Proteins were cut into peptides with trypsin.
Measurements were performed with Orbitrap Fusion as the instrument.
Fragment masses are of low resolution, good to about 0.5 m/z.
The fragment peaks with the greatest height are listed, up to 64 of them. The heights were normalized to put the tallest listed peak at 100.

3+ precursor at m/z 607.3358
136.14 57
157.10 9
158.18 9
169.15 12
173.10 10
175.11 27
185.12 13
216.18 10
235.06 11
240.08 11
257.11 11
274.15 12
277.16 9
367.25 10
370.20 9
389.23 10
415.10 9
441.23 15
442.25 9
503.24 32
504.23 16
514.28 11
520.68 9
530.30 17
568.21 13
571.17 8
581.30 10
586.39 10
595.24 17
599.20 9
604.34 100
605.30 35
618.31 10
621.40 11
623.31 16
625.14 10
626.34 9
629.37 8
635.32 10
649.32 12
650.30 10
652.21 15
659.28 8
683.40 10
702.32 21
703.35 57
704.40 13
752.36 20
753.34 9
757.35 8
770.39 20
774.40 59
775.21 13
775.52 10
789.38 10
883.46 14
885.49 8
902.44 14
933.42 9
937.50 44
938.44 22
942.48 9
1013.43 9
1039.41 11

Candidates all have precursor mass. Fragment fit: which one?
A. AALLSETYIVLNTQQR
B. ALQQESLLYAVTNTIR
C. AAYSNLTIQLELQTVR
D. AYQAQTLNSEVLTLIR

B, peptide ALQQESLLYAVTNTIR. Matched b and y ion counts: 4 for A, 12 for B, 3 for C and 2 for D.

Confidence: confident, 99%
What each peak is:
y5: 604.34
y7: 774.40
Imm-Y: 136.14
y6: 703.35
y8: 937.50
y5 isotope: 605.30
y4: 503.24
y1: 175.11
y8 isotope: 938.44
b7-H2O: 752.36
b7: 770.39
b4: 441.23
b8: 883.46
y7 isotope: 775.21
y6 isotope: 704.40
b2: 185.12
y3: 389.23
a2 or y1-H2O: 157.10
b12^2: 659.28